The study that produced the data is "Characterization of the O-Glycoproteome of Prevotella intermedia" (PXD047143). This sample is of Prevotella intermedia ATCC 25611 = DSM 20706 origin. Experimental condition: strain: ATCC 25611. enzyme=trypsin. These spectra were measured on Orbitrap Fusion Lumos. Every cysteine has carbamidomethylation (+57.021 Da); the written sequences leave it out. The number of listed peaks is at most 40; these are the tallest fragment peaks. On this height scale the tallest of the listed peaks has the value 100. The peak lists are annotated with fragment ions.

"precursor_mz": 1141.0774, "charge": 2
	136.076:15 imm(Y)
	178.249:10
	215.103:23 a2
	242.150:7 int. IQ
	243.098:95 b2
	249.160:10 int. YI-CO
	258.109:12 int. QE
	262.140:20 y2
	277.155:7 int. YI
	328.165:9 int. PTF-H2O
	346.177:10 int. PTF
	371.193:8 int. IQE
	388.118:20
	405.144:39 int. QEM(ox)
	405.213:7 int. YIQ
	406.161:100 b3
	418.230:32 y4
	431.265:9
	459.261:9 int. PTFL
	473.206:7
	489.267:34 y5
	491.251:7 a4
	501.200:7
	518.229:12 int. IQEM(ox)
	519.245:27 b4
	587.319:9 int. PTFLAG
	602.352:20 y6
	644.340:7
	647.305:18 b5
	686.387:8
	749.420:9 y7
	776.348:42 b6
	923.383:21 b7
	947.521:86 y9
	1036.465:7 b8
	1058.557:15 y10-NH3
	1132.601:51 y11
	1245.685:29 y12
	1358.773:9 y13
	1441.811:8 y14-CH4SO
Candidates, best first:
* (+26)-SEYIQEM(ox)IIGQPTFLAGVDK, 90%
Modified residues: an acetaldehyde adduct on the N-terminus and oxidation on M7; Calculated monoisotopic mass: 2280.1348 Da; Intensity explained: 92%; Bonds covered: 14 of 19; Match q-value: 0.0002; Protein: Peptidase M13 (CUC04_03040, A0A2G9IFW2); Organism: Prevotella intermedia; Measured neutral mass: 2280.140 Da; Residues the ladder does not order: S1-E2, G10-Q11, P12-T13, G17-V18, D19-K20